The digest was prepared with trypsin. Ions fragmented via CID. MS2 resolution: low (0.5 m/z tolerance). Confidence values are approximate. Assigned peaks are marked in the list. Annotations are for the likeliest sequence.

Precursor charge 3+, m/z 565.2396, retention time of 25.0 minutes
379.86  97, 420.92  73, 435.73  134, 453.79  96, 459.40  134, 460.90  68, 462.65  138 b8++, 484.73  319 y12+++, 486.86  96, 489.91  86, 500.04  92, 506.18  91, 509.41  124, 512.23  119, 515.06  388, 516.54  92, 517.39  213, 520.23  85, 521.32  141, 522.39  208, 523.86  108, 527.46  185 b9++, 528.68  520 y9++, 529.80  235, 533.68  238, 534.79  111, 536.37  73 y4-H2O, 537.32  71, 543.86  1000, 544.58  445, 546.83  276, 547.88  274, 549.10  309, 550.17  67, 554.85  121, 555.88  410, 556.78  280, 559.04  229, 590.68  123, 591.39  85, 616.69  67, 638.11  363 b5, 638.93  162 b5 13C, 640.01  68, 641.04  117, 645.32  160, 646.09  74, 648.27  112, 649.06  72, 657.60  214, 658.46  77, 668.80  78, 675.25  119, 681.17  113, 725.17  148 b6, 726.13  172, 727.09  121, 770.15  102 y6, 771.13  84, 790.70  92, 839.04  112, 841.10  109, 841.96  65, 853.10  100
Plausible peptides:
- [+42.0106]-AEHEESKAESMM[+15.9949]EK [50%]
- [+42.0106]-AEHEESKAESM[+15.9949]MEK [45%]
These differ only in where the modification sits.
Measured neutral mass: 1692.697 Da